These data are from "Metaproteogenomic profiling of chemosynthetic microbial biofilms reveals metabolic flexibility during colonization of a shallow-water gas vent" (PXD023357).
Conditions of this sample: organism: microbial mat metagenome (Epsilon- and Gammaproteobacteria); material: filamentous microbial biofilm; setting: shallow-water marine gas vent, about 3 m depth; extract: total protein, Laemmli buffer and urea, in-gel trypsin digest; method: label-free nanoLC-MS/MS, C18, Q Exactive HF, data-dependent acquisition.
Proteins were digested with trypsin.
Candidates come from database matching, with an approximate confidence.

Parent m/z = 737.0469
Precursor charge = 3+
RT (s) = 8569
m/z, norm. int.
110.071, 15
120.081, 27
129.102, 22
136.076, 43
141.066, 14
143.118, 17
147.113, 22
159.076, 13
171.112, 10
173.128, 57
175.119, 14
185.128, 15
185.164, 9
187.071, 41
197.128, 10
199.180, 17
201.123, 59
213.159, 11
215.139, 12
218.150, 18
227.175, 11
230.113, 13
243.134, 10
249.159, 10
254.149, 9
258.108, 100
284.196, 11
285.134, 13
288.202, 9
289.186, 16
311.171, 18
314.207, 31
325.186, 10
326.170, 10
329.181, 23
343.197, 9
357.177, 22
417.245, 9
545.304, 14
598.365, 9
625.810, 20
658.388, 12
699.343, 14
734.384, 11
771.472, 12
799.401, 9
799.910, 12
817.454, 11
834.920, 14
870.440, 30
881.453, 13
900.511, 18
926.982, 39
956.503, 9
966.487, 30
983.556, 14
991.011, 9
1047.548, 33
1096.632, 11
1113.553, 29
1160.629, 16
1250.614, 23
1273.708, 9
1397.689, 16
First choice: ADAVLAASIFHFAEYSLGQAK - 50%; or ADAVLAASIFHFAEYSIGQAK - 50%
Ions assigned for the first candidate:
mz,ion
110.071,imm(H)
120.081,imm(F)
129.102,y1-H2O
136.076,imm(Y)
143.118,internal AV-CO
147.113,y1
159.076,a2
171.112,internal AV
185.128,internal LA
185.164,internal VL-CO
187.071,b2
201.123,y2-NH3
213.159,internal VL
218.150,y2
230.113,a3
258.108,b3
284.196,internal AVL
285.134,internal FH
329.181,y3-NH3
343.197,internal LAAS
357.177,b4
625.810,y11^2
699.343,y12^2
799.401,y14^2
834.920,y15^2
870.440,y16^2
926.982,y17^2
966.487,y9
1113.553,y10
1250.614,y11
1397.689,y12